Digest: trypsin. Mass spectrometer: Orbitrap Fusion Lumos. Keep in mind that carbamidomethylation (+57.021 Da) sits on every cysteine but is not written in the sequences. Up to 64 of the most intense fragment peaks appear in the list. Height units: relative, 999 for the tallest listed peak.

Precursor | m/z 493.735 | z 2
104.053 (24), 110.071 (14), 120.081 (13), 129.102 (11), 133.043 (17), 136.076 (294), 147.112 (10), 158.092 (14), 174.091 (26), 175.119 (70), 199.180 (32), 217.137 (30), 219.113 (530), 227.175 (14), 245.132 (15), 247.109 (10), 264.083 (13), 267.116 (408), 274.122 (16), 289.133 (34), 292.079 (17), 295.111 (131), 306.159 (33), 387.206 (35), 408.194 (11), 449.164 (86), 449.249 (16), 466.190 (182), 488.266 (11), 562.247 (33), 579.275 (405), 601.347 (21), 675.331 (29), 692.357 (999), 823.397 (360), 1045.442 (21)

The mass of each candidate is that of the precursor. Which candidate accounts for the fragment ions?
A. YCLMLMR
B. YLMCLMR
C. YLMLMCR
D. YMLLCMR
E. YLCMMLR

Option D.

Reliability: very high
Fragment matches:
175.119: y1
306.159: y2
466.190: y3
579.275: y4
692.357: y5
823.397: y6
295.111: b2
408.194: b3
158.092: y1-17
289.133: y2-17
449.164: y3-17
562.247: y4-17
675.331: y5-17
267.116: a2
199.180: internal LL-28
217.137: internal ML-28
227.175: internal LL
245.132: internal ML
264.083: internal CM-28
274.122: internal LC
292.079: internal CM
387.206: internal LLC
104.053: immonium M
133.043: immonium C(cam)
136.076: immonium Y